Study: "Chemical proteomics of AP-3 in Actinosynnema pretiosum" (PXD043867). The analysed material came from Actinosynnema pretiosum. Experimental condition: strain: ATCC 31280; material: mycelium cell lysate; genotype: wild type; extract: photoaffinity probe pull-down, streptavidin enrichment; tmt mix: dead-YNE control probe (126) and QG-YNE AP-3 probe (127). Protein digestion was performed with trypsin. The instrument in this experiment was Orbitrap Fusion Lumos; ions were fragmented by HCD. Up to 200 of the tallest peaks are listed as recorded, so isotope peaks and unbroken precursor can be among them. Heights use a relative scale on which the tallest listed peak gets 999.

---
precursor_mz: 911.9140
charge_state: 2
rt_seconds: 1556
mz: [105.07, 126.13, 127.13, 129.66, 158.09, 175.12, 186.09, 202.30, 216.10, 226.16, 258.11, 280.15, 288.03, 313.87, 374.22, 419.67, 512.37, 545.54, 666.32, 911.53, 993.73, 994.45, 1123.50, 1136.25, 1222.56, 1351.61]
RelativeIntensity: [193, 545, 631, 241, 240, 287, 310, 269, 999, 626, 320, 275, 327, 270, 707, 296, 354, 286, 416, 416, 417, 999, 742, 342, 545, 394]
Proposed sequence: SQAGQEVEGAEAYEGAAR, strong
Molecular formula: C74H115N23O31
Calculated mass: 1821.8129 Da
Precursor mass error: +0.3 ppm
Explained intensity: 52%
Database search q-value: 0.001
Species: Actinosynnema pretiosum
Order taken from the database: S1-Q2, A3-Q5, G9-A12, Y13-E14, G15-A17
Marked peaks: 216.10 is b2 | 994.45 is y10 | 1123.50 is y11 | 374.22 is y4 | 1222.56 is y12 | 666.32 is y6 | 1351.61 is y13 | 258.11 is QE internal | 186.09 is GQ internal | 175.12 is y1 | 158.09 is y1-NH3